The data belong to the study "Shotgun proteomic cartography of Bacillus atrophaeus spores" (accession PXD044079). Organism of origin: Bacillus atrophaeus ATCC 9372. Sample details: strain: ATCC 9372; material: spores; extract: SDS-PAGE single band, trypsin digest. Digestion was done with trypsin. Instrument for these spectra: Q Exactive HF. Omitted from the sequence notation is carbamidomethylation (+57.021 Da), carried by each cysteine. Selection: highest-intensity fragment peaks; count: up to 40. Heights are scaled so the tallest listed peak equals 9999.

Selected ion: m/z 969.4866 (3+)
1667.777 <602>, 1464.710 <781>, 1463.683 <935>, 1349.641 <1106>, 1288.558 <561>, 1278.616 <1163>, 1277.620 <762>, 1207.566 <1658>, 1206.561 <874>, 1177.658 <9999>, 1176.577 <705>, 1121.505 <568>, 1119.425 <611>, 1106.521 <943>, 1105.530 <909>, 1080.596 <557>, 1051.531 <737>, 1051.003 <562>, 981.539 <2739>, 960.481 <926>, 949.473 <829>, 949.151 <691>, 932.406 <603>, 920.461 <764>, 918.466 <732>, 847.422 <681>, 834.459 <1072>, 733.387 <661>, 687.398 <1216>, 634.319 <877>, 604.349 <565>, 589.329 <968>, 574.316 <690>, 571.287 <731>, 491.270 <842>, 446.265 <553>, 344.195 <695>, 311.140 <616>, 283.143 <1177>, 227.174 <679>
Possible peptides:
#1 FYTEEGNYDLVGNNIPVFFIQDAIK | 0.90
PTMs: none
Monoisotopic mass: 2905.4174 Da
Precursor error: +7.1 ppm
Explained intensity: 51%
Bond coverage: 9 of 24
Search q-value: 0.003
Source protein: Catalase (BATR1942_17545, A0ABM5M350)
Protein positions: 140-164
Neutral mass: 2905.438 Da
Residues whose order the peaks leave open: F1-Y2, T3-D9, L10-I15, D22-K25
Fragment assignments: 1177.658 [y10]; 981.539 [y8]; 687.398 [y6]; 283.143 [a2]; 834.459 [y7]; 589.329 [y10++]; 491.270 [y8++]; 344.195 [int PVF]; 574.316 [y5]; 311.140 [b2]; 1119.425 [b9]; 604.349 [int PVFFI]; 1080.596 [y9]; 446.265 [y4]